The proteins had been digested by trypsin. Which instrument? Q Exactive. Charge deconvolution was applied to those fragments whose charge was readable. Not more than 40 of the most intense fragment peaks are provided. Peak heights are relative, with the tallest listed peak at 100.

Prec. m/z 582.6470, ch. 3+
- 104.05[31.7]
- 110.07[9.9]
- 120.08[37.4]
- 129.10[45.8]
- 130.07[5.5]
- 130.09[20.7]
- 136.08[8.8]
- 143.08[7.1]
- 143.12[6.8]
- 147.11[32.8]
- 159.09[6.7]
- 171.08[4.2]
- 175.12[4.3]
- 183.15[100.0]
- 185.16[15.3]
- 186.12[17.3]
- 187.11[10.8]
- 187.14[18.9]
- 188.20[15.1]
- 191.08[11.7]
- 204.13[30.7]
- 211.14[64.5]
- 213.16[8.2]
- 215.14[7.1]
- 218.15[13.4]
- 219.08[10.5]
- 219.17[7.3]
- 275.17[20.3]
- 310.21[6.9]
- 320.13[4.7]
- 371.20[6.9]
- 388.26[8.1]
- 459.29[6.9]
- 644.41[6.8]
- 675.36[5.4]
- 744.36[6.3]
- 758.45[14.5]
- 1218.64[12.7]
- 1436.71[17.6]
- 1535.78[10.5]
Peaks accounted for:
  104.05 Imm-M
  129.10 y1-18
  130.09 y1-17
  147.11 y1
  183.15 a2
  185.16 internal LV-28
  186.12 y2-18
  187.11 y2-17
  191.08 internal SM-28
  204.13 y2
  211.14 b2
  213.16 internal LV
  219.08 internal SM
  310.21 b3
  320.13 internal SMT
  644.41 y6
  675.36 y12(2+)
  744.36 b7
  758.45 y7
  1218.64 y11
  1436.71 y13
  1535.78 y14
Top candidate: PLVSMTDMLNKALQGK
Assignment confidence: very strong
Other contenders: none in contention
Mods: none
Molecular formula: C75H132N20O23S2
Bonds covered: 9 of 15
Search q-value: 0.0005
Measured neutral mass: 1744.919 Da
Order not fixed by the main ion series: P1-L2, T6-D7, M8-L9, K11-Q14